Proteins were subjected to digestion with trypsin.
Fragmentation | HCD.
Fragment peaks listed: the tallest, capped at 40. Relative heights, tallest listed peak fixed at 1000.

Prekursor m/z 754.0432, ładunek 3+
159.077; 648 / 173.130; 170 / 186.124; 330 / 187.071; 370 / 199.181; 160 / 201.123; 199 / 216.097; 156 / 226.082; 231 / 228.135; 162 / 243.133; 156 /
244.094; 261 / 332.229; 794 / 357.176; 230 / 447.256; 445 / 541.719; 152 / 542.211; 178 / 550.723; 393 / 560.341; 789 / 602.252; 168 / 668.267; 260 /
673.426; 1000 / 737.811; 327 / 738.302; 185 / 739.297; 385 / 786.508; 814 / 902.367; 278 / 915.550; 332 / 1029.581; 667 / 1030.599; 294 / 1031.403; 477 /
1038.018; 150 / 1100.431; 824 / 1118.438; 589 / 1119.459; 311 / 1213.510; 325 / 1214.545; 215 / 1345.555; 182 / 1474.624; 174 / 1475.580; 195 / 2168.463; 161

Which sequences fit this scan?
1) DATNEHAYESLNELILDGKK (almost certain)

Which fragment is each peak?
y6 673.426; b10-H2O 1100.431; y7 786.508; y3 332.229; y5 560.341; y9 1029.581; a2 159.077; b10 1118.438; b9 1031.403; y4 447.256; b10-H2O²⁺ 550.723; b7 739.297; b2 187.071; y8 915.550; GK internal 186.124; b13²⁺ 737.811; b11-H2O 1213.510; b8 902.367; NE internal 244.094; b6 668.267; NE-H2O internal 226.082; LNE internal 357.176; SL internal 201.123; b12 1345.555; b13 1474.624; SL-CO internal 173.130; LN internal 228.135; EL internal 243.133; TN internal 216.097

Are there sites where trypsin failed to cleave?
1, on the C-terminal side of K19.

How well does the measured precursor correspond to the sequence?
Calculated m/z 754.0412 implies an error of +2.6 ppm.

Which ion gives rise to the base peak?
The peak at m/z 673.426 is assigned to y6, which represents the last 6 residues (ILDGKK), charge 1+.